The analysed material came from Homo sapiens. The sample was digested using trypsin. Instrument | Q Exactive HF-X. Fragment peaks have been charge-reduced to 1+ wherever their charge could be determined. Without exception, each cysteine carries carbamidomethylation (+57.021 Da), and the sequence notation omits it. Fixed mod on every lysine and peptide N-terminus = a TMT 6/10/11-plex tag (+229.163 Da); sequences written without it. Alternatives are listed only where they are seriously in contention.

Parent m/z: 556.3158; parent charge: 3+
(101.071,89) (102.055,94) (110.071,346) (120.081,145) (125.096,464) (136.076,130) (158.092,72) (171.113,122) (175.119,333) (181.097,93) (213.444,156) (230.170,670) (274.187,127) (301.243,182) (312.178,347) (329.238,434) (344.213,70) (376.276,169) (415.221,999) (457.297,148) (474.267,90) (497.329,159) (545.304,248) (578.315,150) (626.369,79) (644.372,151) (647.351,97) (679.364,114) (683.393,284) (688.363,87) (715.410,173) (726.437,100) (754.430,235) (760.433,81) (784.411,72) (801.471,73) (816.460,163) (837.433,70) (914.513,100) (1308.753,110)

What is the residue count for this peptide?
The peptide is 15 residues long.

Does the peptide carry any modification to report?
None.

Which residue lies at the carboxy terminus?
It is arginine (R).

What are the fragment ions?
175.119 (y1+ +R), 274.187 (y2+ +V), 474.267 (y4+ +AE), 644.372 (y6+ +AV), 715.410 (y7+ +A), 816.460 (y8+ +T), 329.238 (b1+ +V), 497.329 (b3+ +PA), 626.369 (b4+ +E), 683.393 (b5+ +G), 754.430 (b6+ +A), 158.092 (y1-NH3+), 301.243 (a1+), 726.437 (a6+), 102.055 (imm. E), 230.170 (cleaved tag)

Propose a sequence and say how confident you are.
1. VPAEGAPTAAVAEVR: very strong, 98%

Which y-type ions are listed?
y1, y2, y4, y6, y7 and y8.